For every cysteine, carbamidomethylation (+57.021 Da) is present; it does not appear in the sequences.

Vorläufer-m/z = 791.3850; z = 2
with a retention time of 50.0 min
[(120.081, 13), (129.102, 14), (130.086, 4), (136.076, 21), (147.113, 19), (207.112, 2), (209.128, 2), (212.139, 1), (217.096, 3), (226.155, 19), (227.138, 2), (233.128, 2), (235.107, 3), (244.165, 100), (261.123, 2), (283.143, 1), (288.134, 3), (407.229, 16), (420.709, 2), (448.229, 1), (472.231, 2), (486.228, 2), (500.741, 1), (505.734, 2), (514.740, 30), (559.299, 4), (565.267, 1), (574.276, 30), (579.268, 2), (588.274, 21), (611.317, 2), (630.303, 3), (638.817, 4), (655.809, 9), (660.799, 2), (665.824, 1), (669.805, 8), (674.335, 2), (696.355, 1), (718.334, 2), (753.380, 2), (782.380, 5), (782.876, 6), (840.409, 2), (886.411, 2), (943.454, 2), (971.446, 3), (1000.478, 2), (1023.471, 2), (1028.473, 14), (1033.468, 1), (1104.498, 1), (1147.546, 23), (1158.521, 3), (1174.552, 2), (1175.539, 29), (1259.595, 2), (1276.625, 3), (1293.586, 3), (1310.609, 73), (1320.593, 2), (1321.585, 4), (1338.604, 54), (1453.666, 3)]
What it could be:
* FSAPRHGSMGFYPK 99%
Mods: none | Molecular formula: C73H104N20O18S | Matched intensity: 90% | Cleavages seen: 11 of 13 | Residues the ladder does not order: F1-S2, P4-R5
Peak labels: {"244.17": "y2", "1310.61": "a12", "1338.60": "b12", "514.74": "b10 2+", "1175.54": "b11", "1147.55": "a11", "588.27": "b11 2+", "136.08": "Y immonium", "226.16": "y2-H2O", "147.11": "y1", "407.23": "y3", "129.10": "y1-H2O", "1028.47": "b10", "120.08": "F immonium", "669.81": "b12 2+", "782.88": "p-NH3 2+", "782.38": "p-H2O 2+", "130.09": "y1-NH3", "1321.59": "b12-NH3", "638.82": "y11 2+", "559.30": "b5", "217.10": "b2-H2O", "971.45": "b9", "1158.52": "b11-NH3", "288.13": "b3-H2O", "1276.63": "y11", "235.11": "b2", "630.30": "y11-NH3 2+", "674.34": "y12 2+", "943.45": "a9", "207.11": "a2", "579.27": "b11-H2O 2+", "486.23": "b9 2+", "1320.59": "b12-H2O", "1023.47": "y9", "227.14": "y2-NH3", "261.12": "internal YP", "505.73": "b10-H2O 2+", "233.13": "internal YP-CO", "886.41": "y8", "420.71": "b8 2+", "718.33": "b13 2+", "611.32": "y5", "840.41": "b8", "1000.48": "a10", "660.80": "b12-H2O 2+", "753.38": "b7", "1259.60": "y11-NH3", "665.82": "y12-NH3 2+", "696.36": "b6"}

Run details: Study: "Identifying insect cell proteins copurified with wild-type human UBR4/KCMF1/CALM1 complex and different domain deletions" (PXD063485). Sample: Trichoplusia ni. The sample: strain: High Five cells; material: purified recombinant human UBR4/KCMF1/CALM1 complex with copurified insect proteins; extract: HisTrap affinity and size-exclusion purification. Proteins were digested with trypsin. Acquired on Orbitrap Exploris 480 with HCD.